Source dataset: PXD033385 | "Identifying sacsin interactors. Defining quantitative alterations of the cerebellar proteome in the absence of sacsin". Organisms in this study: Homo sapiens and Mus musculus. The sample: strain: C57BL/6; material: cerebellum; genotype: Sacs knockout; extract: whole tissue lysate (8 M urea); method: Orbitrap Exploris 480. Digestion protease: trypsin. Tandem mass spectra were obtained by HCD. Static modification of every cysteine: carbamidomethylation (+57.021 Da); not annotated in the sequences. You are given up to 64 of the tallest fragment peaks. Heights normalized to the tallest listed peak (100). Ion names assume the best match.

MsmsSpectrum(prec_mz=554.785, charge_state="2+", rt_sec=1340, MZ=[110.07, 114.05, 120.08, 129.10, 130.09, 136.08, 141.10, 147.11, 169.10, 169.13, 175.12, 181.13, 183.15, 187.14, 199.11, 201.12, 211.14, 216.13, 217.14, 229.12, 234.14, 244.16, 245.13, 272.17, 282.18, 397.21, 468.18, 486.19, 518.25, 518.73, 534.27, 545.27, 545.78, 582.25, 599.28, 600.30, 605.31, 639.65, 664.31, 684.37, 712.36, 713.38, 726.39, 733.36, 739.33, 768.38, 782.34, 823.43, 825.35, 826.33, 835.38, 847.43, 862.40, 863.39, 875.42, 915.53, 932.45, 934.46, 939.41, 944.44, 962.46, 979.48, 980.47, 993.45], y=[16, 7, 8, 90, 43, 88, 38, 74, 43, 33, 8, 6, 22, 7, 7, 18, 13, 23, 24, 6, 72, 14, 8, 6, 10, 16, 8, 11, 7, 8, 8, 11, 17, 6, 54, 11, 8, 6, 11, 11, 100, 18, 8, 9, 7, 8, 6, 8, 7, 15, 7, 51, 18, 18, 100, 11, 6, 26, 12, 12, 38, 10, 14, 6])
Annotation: 147.11 = y1 +K, 234.14 = y2 +S, 397.21 = y3 +Y, 768.38 = y6 +EEL, 114.05 = b1 +[Acetyl]-A, 599.28 = b5, 712.36 = b6 +L, 875.42 = b7 +Y, 962.46 = b8 +S, 129.10 = y1-H2O, 130.09 = y1-NH3, 216.13 = y2-H2O, 582.25 = b5-NH3, 944.44 = b8-H2O, 684.37 = a6, 847.43 = a7, 934.46 = a8, 545.78 = precursor-H2O++, 136.08 = imm. Y
Sequence: [Acetyl]-AAREELYSK - 0.99
PTMs: acetylation on the N-terminus; Calculated mass: 1107.5560 Da; Observed mass: 1107.555 Da; Order not shown by the fragments: A2-R3